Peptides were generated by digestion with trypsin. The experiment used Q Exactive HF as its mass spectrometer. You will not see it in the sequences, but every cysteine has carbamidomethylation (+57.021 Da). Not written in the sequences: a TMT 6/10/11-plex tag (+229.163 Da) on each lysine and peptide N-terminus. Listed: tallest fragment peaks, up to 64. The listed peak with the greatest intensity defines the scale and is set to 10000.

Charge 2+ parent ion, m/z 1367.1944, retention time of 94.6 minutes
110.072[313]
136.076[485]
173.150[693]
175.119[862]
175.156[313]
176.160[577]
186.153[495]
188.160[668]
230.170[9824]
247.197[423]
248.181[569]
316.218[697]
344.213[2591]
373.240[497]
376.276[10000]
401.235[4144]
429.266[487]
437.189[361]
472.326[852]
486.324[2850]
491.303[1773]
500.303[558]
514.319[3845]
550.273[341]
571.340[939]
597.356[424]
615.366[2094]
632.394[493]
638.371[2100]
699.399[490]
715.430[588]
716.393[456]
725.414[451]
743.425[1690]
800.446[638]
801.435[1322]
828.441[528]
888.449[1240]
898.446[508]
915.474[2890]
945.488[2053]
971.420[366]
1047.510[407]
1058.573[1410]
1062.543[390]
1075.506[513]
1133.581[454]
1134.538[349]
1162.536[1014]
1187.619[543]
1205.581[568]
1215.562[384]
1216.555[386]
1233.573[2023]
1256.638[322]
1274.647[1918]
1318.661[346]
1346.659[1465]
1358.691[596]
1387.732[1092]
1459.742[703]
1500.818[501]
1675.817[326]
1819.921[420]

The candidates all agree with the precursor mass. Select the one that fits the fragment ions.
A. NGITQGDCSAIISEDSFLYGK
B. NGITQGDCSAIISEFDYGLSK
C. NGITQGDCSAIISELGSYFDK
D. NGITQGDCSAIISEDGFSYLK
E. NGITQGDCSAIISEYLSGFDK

Selected: C, NGITQGDCSAIISELGSYFDK.

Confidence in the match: 99%
Labelled peaks: 136.076: imm. Y, 230.170: whole tag, 316.218: a1, 344.213: b1, 373.240: a2, 376.276: y1, 401.235: b2, 486.324: a3, 491.303: y2, 514.319: b3, 597.356: b4-H2O, 615.366: b4, 638.371: y3, 715.430: a5, 725.414: b5-H2O, 743.425: b5, 800.446: b6, 801.435: y4, 898.446: b7-NH3, 915.474: b7, 945.488: y6, 1047.510: a8, 1058.573: y7, 1075.506: b8, 1134.538: a9, 1162.536: b9, 1187.619: y8, 1205.581: a10, 1215.562: b10-H2O, 1216.555: b10-NH3, 1233.573: b10, 1256.638: y9-H2O, 1274.647: y9, 1318.661: a11, 1346.659: b11, 1358.691: p-NH3(2+), 1387.732: y10, 1459.742: b12, 1500.818: y11, 1675.817: b14